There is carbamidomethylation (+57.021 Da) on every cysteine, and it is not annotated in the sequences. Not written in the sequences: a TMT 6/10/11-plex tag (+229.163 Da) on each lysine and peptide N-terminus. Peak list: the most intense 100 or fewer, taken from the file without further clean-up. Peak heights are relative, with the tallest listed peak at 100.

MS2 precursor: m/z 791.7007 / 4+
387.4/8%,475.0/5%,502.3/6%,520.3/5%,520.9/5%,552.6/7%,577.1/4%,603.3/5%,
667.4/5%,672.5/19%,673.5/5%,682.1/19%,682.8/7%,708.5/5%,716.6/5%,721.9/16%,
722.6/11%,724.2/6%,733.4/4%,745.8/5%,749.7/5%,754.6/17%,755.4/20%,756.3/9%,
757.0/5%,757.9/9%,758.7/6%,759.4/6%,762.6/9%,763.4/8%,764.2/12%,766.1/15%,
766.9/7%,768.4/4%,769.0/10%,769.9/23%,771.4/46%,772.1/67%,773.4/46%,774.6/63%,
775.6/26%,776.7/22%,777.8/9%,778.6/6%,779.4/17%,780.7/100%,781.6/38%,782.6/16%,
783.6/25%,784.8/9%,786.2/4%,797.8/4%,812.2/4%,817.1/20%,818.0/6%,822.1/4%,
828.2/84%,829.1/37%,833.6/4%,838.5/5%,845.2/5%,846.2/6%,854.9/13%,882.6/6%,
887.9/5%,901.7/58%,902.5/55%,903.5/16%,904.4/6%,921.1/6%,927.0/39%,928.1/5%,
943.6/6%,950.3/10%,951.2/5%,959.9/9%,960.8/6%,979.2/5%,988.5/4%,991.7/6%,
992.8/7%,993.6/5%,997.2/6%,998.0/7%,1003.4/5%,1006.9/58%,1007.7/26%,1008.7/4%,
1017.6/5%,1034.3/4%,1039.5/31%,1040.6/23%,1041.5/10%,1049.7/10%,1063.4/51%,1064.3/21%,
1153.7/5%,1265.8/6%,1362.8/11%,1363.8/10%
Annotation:
y_4: 502.3
y_5: 603.3
y_6: 716.6
y_7: 773.4
y_9: 1039.5
y_11: 1265.8
y_12: 1362.8
y_12++: 682.1
b_10++: 672.5
b_11++: 721.9
b_12++: 771.4
b_13++: 828.2
b_14++: 901.7
b_16++: 1006.9
b_17++: 1063.4
b_20+++: 817.1
b_21+++: 854.9
y_3 or y_7++: 387.4
y_13++ or y_7-H2O: 755.4
b_24+++ or y_17-NH3++: 959.9
y_9 isotope: 1040.6
y_12 isotope: 1363.8
Leading candidate: SFQAERPALNVVIFPLLHEGLTDVIR
Match confidence: secure, 99%
Close rivals: none found
Mods: only the fixed ones | Molecular formula: C143[13C]4H236N37[15N]O39 | Calculated monoisotopic mass: 3162.7756 Da | Precursor mass error: -0.6 ppm | Intensity explained: 36% | Cleavages seen: 12 of 25 | Protein: F-box/LRR-repeat protein 18 (FBXL18, Q96ME1) | Protein positions: 667-692 | Observed mass: 3162.774 Da | Residues the ladder does not order: S1-N10, H18-E19, D23-R26

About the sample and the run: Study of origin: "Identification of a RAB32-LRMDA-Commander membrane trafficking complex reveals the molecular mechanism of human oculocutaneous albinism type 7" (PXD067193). The sample was taken from Homo sapiens. Peptides were produced with trypsin as the protease. Fragmentation type: CID. Fragment tolerance: 0.5 m/z.